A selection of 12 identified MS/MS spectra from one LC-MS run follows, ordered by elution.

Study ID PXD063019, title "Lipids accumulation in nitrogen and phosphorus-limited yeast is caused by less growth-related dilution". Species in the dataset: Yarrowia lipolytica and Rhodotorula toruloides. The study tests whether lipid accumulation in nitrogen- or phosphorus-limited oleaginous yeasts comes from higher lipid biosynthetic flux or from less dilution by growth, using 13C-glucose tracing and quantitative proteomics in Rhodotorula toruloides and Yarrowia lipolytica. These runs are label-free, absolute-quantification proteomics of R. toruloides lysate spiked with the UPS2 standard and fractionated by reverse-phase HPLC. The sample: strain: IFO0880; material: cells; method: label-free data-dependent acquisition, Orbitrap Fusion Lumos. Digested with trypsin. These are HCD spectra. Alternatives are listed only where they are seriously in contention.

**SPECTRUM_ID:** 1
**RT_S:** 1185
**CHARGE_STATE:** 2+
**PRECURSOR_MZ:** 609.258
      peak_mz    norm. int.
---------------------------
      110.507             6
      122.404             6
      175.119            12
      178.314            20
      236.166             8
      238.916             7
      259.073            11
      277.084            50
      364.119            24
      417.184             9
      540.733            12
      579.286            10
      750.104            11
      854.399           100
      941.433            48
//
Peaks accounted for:
- 175.119: y1
- 854.399: y8
- 941.433: y9
- 277.084: b2
- 364.119: b3
- 259.073: b2-H2O
Rank 1: M[Oxidation]ESPSSSSSFR
Est. probability: 90%
Could also be: -

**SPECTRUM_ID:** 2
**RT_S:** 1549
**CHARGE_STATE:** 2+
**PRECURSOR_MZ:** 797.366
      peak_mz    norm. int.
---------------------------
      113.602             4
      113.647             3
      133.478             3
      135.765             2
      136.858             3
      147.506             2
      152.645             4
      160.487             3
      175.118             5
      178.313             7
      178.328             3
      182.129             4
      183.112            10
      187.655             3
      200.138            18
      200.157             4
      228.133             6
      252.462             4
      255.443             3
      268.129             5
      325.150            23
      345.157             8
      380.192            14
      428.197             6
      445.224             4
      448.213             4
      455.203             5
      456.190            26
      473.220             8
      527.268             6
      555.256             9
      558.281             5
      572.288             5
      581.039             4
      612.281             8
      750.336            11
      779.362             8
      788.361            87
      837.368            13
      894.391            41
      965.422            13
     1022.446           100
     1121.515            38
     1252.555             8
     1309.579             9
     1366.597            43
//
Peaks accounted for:
- 175.118: y1
- 448.213: y4
- 750.336: y8
- 837.368: y9
- 894.391: y10
- 965.422: y11
- 1022.446: y12
- 1121.515: y13
- 1252.555: y14
- 1309.579: y15
- 1366.597: y16
- 228.133: b2
- 473.220: b5
- 572.288: b6
- 268.129: b3-NH3
- 325.150: b4-NH3
- 455.203: b5-H2O
- 456.190: b5-NH3
- 555.256: b6-NH3
- 612.281: b7-NH3
- 200.138: a2
- 445.224: a5
- 788.361: parent-H2O++
- 345.157: VGGM internal
Rank 1: QVGGMVGAGSGSASGSER
Est. probability: 99%
Could also be: -

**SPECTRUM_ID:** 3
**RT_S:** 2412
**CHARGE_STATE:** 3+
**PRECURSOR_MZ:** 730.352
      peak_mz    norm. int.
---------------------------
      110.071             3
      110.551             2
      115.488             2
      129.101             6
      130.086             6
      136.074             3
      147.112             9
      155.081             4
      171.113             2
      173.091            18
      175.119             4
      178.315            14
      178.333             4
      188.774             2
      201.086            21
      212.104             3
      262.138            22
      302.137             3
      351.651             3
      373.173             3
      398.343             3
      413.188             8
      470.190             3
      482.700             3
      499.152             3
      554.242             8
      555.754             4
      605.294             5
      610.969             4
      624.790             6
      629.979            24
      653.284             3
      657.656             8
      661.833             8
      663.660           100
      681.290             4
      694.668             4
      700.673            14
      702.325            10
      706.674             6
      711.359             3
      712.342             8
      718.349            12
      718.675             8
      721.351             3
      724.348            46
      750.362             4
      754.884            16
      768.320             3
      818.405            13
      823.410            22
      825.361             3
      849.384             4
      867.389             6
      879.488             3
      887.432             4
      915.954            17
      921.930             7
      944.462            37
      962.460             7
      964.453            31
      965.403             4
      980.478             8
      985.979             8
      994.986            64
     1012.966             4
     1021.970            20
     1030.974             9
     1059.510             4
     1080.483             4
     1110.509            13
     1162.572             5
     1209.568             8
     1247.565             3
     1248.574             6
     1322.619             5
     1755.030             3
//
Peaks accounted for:
- 147.112: y1
- 262.138: y2
- 554.242: y4
- 825.361: y6
- 413.188: y6++
- 1110.509: y9
- 555.754: y9++
- 1209.568: y10
- 605.294: y10++
- 661.833: y11++
- 711.359: y12++
- 754.884: y13++
- 823.410: y14++
- 887.432: y15++
- 915.954: y16++
- 944.462: y17++
- 629.979: y17+++
- 994.986: y18++
- 663.660: y18+++
- 1059.510: y19++
- 706.674: y19+++
- 201.086: b2
- 302.137: b3
- 681.290: b7
- 768.320: b8
- 867.389: b9
- 980.478: b10
- 818.405: b16++
- 964.453: b18++
- 1021.970: b19++
- 129.101: y1-H2O
- 130.086: y1-NH3
- 373.173: y3-H2O
- 985.979: y18-H2O++
- 849.384: b9-H2O
- 962.460: b10-H2O
- 1012.966: b19-H2O++
- 173.091: a2
- 724.348: parent-H2O+++
- 171.113: GI internal
- 110.071: imm(H)
- 136.074: imm(Y)
Rank 1: AETGGQHSVIVGIDRDYEDK
Est. probability: 99%
Could also be: -

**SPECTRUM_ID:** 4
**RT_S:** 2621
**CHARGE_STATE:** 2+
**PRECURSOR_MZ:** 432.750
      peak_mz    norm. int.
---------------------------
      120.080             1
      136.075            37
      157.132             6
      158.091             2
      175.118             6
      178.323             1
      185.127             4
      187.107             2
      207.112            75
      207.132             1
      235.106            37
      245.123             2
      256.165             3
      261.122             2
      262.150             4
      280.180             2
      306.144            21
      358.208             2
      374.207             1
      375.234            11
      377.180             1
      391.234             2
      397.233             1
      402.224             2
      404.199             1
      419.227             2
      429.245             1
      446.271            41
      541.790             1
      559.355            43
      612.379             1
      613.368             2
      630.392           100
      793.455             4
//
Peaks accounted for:
- 175.118: y1
- 262.150: y2
- 375.234: y3
- 446.271: y4
- 559.355: y5
- 280.180: y5++
- 630.392: y6
- 793.455: y7
- 397.233: y7++
- 235.106: b2
- 306.144: b3
- 419.227: b4
- 158.091: y1-NH3
- 245.123: y2-NH3
- 358.208: y3-NH3
- 429.245: y4-NH3
- 612.379: y6-H2O
- 613.368: y6-NH3
- 207.112: a2
- 391.234: a4
- 157.132: AL-CO internal
- 185.127: AL internal
- 256.165: ALA internal
- 136.075: imm(Y)
Rank 1: AYALALSR
Est. probability: 99%
Could also be: -

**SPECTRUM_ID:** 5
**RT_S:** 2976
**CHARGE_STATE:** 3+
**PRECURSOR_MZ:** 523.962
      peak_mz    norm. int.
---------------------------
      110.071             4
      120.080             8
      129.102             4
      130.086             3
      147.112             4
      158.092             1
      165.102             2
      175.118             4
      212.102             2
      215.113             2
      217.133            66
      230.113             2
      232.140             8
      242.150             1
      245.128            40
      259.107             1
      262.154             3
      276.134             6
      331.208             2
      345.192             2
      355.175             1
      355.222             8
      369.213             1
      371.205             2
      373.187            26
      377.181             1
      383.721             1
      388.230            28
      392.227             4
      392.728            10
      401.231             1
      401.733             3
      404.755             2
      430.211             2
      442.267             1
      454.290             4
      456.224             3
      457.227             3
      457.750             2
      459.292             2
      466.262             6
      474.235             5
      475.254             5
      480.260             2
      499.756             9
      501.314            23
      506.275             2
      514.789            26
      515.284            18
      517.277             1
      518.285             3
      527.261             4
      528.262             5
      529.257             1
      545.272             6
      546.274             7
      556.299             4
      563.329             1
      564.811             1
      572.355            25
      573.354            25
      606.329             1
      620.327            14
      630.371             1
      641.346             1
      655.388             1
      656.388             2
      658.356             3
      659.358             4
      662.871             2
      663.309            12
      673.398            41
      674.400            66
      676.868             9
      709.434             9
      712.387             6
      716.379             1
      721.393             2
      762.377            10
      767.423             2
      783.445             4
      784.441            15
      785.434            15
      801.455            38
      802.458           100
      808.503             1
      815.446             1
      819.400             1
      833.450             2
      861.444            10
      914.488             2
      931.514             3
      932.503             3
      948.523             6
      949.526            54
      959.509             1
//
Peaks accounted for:
- 147.112: y1
- 459.292: y4
- 709.434: y6
- 355.222: y6++
- 808.503: y7
- 404.755: y7++
- 454.290: y8++
- 663.309: b5
- 762.377: b6
- 861.444: b7
- 499.756: b8++
- 556.299: b9++
- 620.327: b10++
- 676.868: b11++
- 712.387: b12++
- 129.102: y1-H2O
- 130.086: y1-NH3
- 442.267: y4-NH3
- 120.080: b2-NH3++
- 833.450: a7
- 518.285: parent-NH3+++
- 785.434: parent++
- 110.071: imm(H)
Rank 1: VREYDVVHLQLAK
Est. probability: 99%
Could also be: -

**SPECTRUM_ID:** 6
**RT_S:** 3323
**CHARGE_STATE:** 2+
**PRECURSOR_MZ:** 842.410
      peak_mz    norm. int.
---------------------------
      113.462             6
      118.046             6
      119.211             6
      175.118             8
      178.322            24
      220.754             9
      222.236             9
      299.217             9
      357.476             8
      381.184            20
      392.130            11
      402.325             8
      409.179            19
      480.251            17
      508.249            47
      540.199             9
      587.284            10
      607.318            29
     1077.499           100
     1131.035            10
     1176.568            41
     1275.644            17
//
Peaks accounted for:
- 175.118: y1
- 1077.499: y8
- 1176.568: y9
- 1275.644: y10
- 409.179: b4
- 508.249: b5
- 607.318: b6
- 381.184: a4
- 480.251: a5
Rank 1: VGDHVVPLYTAEC[Nethylmaleimide]R
Est. probability: 90%
Could also be: -

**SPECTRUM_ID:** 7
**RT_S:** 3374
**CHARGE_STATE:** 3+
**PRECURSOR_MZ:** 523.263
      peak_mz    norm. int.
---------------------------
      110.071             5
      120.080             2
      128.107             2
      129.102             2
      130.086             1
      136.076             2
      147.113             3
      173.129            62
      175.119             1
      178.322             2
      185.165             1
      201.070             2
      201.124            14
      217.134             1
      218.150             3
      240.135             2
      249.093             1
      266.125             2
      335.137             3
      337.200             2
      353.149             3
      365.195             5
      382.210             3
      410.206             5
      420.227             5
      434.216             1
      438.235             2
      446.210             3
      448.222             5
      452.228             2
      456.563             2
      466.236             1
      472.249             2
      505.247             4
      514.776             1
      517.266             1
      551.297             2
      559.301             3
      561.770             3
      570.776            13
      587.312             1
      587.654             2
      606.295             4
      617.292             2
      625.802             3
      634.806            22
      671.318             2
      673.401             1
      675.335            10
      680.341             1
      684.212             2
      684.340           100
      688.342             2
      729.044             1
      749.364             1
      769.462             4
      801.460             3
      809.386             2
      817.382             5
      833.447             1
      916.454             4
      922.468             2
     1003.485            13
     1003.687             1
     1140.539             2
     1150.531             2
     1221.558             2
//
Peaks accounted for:
- 147.113: y1
- 218.150: y2
- 446.210: y3
- 559.301: y4
- 688.342: y5
- 817.382: y6
- 916.454: y7
- 1003.485: y8
- 1140.539: y9
- 570.776: y9++
- 606.295: y10++
- 634.806: y11++
- 684.340: y12++
- 456.563: y12+++
- 201.124: b2
- 129.102: y1-H2O
- 130.086: y1-NH3
- 671.318: y5-NH3
- 561.770: y9-H2O++
- 625.802: y11-H2O++
- 675.335: y12-H2O++
- 173.129: a2
- 517.266: parent-H2O+++
- 266.125: GAH internal
- 365.195: VGAH internal
- 110.071: imm(H)
Rank 1: SIVGAHSVEELC[Nethylmaleimide]AK
Est. probability: 99%
Could also be: -

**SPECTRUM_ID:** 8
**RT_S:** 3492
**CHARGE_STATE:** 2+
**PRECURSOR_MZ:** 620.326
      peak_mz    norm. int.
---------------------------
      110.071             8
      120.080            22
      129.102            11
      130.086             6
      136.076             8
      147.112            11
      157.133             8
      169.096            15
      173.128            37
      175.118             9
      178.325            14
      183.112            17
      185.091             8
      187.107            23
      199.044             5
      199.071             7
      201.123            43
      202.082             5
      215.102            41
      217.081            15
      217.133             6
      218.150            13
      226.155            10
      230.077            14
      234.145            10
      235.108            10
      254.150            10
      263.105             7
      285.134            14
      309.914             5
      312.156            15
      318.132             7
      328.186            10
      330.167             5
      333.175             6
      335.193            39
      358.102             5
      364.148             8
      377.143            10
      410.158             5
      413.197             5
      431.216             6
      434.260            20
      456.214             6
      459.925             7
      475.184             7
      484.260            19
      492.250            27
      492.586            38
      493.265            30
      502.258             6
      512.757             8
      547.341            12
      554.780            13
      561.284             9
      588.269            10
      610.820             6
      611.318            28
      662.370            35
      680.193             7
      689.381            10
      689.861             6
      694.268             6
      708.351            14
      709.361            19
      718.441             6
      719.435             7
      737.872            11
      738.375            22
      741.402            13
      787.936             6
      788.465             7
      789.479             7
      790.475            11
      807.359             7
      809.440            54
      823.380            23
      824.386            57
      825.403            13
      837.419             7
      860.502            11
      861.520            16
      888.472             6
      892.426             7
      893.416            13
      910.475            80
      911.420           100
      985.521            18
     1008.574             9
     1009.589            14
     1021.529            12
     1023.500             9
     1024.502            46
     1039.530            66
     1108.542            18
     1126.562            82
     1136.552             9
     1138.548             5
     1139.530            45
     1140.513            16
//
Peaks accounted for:
- 147.112: y1
- 234.145: y2
- 335.193: y3
- 434.260: y4
- 547.341: y5
- 662.370: y6
- 809.440: y7
- 1039.530: y9
- 1126.562: y10
- 201.123: b2
- 330.167: b3
- 431.216: b4
- 129.102: y1-H2O
- 130.086: y1-NH3
- 1108.542: y10-H2O
- 554.780: y10-H2O++
- 183.112: b2-H2O
- 312.156: b3-H2O
- 173.128: a2
- 611.318: parent-H2O++
- 318.132: SET internal
- 328.186: DLV internal
- 364.148: TFD internal
- 120.080: imm(F)
Rank 1: LSETFDLVTSK
Est. probability: 99%
Could also be: -

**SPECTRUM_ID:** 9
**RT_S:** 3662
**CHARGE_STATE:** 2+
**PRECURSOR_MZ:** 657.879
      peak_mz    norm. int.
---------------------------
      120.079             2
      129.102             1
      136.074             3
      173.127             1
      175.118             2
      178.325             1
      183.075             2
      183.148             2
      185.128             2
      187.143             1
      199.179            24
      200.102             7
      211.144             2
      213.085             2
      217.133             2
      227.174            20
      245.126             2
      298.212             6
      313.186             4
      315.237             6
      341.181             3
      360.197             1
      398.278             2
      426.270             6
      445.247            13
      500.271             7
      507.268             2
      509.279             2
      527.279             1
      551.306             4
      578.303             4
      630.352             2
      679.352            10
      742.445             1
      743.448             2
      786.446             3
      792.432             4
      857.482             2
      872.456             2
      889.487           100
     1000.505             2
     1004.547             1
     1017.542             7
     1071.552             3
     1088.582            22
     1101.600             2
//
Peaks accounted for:
- 175.118: y1
- 360.197: y3
- 507.268: y4
- 578.303: y5
- 679.352: y6
- 792.432: y7
- 889.487: y8
- 445.247: y8++
- 1017.542: y9
- 509.279: y9++
- 1088.582: y10
- 227.174: b2
- 298.212: b3
- 426.270: b4
- 872.456: y8-NH3
- 1000.505: y9-NH3
- 500.271: y9-H2O++
- 1071.552: y10-NH3
- 199.179: a2
- 398.278: a4
- 183.148: PI-CO internal
- 185.128: IA internal
- 200.102: AQ internal
- 211.144: PI internal
- 313.186: IAQ internal
- 120.079: imm(F)
Rank 1: LIAQPITAFNAR
Est. probability: 99%
Could also be: -

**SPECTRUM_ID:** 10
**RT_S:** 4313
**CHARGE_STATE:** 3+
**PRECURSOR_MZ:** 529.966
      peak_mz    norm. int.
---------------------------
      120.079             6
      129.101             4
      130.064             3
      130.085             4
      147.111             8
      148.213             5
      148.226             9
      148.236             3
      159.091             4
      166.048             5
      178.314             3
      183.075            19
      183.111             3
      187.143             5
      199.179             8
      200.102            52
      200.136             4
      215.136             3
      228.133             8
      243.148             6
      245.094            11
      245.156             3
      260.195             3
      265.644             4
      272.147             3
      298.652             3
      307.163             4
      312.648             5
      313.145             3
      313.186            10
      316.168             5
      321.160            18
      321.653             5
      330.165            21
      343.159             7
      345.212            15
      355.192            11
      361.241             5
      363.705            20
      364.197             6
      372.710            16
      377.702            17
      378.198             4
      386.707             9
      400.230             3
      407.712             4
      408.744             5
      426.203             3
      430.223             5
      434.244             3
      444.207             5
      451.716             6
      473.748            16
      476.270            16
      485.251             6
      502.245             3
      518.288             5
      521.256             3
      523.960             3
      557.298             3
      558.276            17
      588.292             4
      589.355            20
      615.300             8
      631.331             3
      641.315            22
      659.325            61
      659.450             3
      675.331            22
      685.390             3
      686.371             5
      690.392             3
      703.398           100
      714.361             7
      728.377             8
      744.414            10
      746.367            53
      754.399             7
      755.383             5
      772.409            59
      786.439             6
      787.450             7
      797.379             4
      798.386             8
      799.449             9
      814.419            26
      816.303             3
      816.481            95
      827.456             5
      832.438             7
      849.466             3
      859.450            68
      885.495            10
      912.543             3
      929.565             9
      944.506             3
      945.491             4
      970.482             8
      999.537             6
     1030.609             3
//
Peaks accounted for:
- 147.111: y1
- 260.195: y2
- 361.241: y3
- 476.270: y4
- 589.355: y5
- 703.398: y6
- 816.481: y7
- 408.744: y7++
- 929.565: y8
- 1030.609: y9
- 430.223: b3
- 558.276: b4
- 659.325: b5
- 330.165: b5++
- 772.409: b6
- 386.707: b6++
- 885.495: b7
- 999.537: b8
- 129.101: y1-H2O
- 130.085: y1-NH3
- 685.390: y6-H2O
- 686.371: y6-NH3
- 799.449: y7-NH3
- 400.230: y7-NH3++
- 912.543: y8-NH3
- 641.315: b5-H2O
- 321.160: b5-H2O++
- 321.653: b5-NH3++
- 754.399: b6-H2O
- 755.383: b6-NH3
- 377.702: b6-H2O++
- 378.198: b6-NH3++
- 434.244: b7-H2O++
- 631.331: a5
- 744.414: a6
- 523.960: parent-H2O+++
- 187.143: TL-CO internal
- 215.136: TL internal
- 228.133: LN internal
- 343.159: NLD internal
- 444.207: NLDT internal
- 159.091: imm(W)
Rank 1: SRWQTLLNLDTIK
Est. probability: 99%
Could also be: -

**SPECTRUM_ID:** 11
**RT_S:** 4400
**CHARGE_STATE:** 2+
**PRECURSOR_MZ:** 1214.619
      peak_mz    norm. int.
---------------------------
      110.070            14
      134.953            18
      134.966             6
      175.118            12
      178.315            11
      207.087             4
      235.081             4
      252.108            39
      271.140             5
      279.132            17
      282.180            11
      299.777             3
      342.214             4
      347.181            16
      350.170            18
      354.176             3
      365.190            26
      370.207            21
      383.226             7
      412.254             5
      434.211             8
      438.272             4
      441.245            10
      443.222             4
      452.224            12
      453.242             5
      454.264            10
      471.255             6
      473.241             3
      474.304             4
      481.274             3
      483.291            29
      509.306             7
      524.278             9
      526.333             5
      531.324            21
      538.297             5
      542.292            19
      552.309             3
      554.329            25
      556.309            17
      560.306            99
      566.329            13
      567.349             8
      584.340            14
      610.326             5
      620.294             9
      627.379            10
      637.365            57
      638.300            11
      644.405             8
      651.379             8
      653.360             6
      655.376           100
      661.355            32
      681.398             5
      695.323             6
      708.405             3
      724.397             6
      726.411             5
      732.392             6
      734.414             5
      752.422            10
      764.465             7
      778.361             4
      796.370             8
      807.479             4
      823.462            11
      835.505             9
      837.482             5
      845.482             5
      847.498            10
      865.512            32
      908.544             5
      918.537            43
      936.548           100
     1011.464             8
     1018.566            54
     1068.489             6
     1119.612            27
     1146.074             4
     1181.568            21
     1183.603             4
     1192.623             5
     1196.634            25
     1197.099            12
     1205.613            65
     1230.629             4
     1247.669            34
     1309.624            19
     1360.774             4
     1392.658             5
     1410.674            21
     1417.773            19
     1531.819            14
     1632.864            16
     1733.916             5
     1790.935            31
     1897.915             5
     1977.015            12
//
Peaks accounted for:
- 175.118: y1
- 474.304: y4
- 531.324: y5
- 644.405: y6
- 1018.566: y9
- 1119.612: y10
- 1247.669: y11
- 1417.773: y13
- 1531.819: y14
- 1632.864: y15
- 1733.916: y16
- 1790.935: y17
- 1977.015: y18
- 252.108: b2
- 365.190: b3
- 452.224: b4
- 638.300: b5
- 695.323: b6
- 796.370: b7
- 1011.464: b9
- 1068.489: b10
- 1181.568: b11
- 1309.624: b12
- 1410.674: b13
- 1897.915: b17
- 627.379: y6-NH3
- 235.081: b2-NH3
- 347.181: b3-H2O
- 434.211: b4-H2O
- 620.294: b5-H2O
- 778.361: b7-H2O
- 1392.658: b13-H2O
- 1205.613: parent-H2O++
- 110.070: imm(H)
Rank 1: HNISWGTTNGIQTPNYIGSLVR
Est. probability: 99%
Could also be: -

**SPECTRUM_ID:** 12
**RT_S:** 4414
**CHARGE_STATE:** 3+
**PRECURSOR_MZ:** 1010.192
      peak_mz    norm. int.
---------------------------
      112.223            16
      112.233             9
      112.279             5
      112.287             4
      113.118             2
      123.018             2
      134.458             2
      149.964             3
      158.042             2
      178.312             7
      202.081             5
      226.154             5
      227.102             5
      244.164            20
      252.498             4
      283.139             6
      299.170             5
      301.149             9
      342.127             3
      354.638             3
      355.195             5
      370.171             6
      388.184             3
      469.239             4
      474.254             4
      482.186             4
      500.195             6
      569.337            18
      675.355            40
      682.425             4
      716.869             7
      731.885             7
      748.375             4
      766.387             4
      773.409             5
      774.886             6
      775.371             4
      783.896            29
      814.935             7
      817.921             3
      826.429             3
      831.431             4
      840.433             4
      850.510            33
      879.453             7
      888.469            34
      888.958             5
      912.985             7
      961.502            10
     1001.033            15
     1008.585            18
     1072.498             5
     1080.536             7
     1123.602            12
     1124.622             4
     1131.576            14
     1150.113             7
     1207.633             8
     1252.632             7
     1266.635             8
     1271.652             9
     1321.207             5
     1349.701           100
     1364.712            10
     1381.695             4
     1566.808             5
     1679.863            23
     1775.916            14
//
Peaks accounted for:
- 569.337: y5
- 682.425: y6
- 850.510: y8
- 1008.585: y10
- 1123.602: y11
- 1252.632: y12
- 1349.701: y13
- 675.355: y13++
- 731.885: y14++
- 1150.113: y22++
- 1207.633: y23++
- 1271.652: y24++
- 1321.207: y25++
- 1364.712: y26++
- 202.081: b2
- 301.149: b3
- 388.184: b4
- 1072.498: b10
- 1381.695: b13
- 748.375: b14++
- 783.896: b15++
- 1679.863: b16
- 840.433: b16++
- 888.958: b17++
- 283.139: b3-H2O
- 370.171: b4-H2O
- 469.239: b5-H2O
- 774.886: b15-H2O++
- 775.371: b15-NH3++
- 831.431: b16-H2O++
- 227.102: PE internal
- 299.170: INA internal
- 342.127: PED internal
- 500.195: PEDGT internal
Rank 1: NSVSVQDGERPVINALPEDGTPALPSPLR
Est. probability: 99%
Could also be: -